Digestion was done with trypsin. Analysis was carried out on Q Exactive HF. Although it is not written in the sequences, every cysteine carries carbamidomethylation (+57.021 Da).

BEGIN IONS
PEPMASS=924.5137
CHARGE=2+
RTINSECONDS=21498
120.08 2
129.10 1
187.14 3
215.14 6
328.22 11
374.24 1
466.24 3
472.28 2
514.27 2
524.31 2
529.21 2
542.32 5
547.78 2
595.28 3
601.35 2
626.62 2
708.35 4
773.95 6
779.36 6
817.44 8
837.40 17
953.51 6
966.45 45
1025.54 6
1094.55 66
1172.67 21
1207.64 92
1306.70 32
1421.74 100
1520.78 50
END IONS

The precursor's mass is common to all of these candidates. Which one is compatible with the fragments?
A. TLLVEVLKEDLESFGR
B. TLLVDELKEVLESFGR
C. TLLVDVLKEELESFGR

The answer is TLLVDVLKEELESFGR, option C. Ion matches (b and y): 8 for A, 10 for B and 15 for C.

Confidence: secure
Fragment assignments:
- 120.08: Imm-F
- 187.14: a2
- 215.14: b2
- 328.22: b3
- 466.24: y4
- 524.31: b5-H2O
- 542.32: b5
- 547.78: y9++
- 595.28: y5
- 708.35: y6
- 817.44: y14++
- 837.40: y7
- 966.45: y8
- 1094.55: y9
- 1207.64: y10
- 1306.70: y11
- 1421.74: y12
- 1520.78: y13